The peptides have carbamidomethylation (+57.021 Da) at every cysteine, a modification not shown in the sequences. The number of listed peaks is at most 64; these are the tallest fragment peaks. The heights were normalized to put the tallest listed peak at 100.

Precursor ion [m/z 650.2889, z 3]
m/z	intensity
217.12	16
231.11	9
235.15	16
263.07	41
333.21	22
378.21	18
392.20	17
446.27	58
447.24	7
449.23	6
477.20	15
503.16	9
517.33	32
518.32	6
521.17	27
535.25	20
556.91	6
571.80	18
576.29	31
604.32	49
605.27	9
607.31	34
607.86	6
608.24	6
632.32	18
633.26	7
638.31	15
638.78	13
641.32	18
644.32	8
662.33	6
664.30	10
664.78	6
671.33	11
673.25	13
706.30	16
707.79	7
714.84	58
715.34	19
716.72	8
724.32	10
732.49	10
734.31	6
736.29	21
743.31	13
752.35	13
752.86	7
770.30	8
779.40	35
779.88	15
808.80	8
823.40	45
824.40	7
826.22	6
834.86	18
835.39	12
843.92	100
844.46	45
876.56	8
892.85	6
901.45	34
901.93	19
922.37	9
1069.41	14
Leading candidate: FDEESQAHEGSQSALSAR
How sure: secure
Molecular formula: C79H121N25O33; Monoisotopic mass: 1947.8559 Da; Precursor error: -5.6 ppm; Bonds covered: 13 of 17; Organism: Prymnesium parvum; Neutral mass: 1947.845 Da; Stretches of unproven order: H8-E9, G10-S11, S16-R18
Fragment annotation: a2 = 235.15 | b2 = 263.07 | y3 = 333.21 | b3 = 392.20 | y4 = 446.27 | y4 isotope = 447.24 | y14^3 = 477.20 | b4-18 or y10^2 = 503.16 | y5 = 517.33 | y5 isotope = 518.32 | b4 = 521.17 | y11^2 = 571.80 | y6 = 604.32 | y6 isotope = 605.27 | y12^2 = 607.31 | b5 = 608.24 | p-18^3 = 644.32 | y13-18^2 = 662.33 | b12-18^2 = 664.30 | y13^2 = 671.33 | b12^2 = 673.25 | b13-18^2 = 707.79 | y14^2 = 714.84 | b13^2 = 716.72 | y7 = 732.49 | b6 = 736.29 | b14-18^2 = 743.31 | b14^2 = 752.35 | y15^2 = 779.40 | b15^2 = 808.80 | y16-18^2 = 834.86 | y16^2 = 843.92 | y9 = 876.56 | y17^2 = 901.45

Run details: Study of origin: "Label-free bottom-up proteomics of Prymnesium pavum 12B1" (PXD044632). The analysed material came from Prymnesium parvum. Sample conditions: strain: 12B1; material: lyophilized cell pellet; extract: tryptic peptides (urea/SDS lysate). Peptides were produced with trypsin as the protease. Fragment spectra were generated by CID and measured on Orbitrap Fusion. Fragment masses are of low resolution, good to about 0.5 m/z.